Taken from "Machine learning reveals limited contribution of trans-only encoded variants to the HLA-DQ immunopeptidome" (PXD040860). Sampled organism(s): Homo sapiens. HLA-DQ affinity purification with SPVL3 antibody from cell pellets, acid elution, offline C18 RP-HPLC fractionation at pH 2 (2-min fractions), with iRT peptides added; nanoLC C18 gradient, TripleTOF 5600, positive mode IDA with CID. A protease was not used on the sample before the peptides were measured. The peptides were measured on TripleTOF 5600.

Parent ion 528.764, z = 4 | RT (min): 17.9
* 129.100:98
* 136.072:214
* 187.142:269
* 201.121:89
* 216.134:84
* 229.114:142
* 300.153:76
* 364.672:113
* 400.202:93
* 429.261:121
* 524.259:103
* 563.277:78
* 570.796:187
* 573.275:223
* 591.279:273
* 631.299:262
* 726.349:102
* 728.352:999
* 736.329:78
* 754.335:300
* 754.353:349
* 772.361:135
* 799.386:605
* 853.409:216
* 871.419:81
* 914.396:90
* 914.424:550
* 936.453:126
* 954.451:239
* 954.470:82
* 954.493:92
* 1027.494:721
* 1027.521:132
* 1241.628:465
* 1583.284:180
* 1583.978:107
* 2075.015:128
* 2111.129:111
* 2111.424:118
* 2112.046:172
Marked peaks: y5 at 631.299, y6 at 728.352, y6²⁺ at 364.672, y7 at 799.386, y7²⁺ at 400.202, y8 at 914.424, y9 at 1027.494, y10²⁺ at 570.796, y11 at 1241.628, b6 at 772.361, b7 at 871.419, b5-H2O at 591.279, b6-H2O at 754.335, b7-H2O at 853.409, b8-H2O at 954.451, precursor-H2O⁴⁺ at 524.259, precursor at 2112.046, internal VT at 201.121, internal SK at 216.134, internal IDA at 300.153, internal PGHRD at 563.277
Candidate sequences:
* ETSKYYVTIIDAPGHRDF [90%]
Mods: none | Backbone bonds with an ion: 8 of 17 | Precursor neutral mass: 2111.027 Da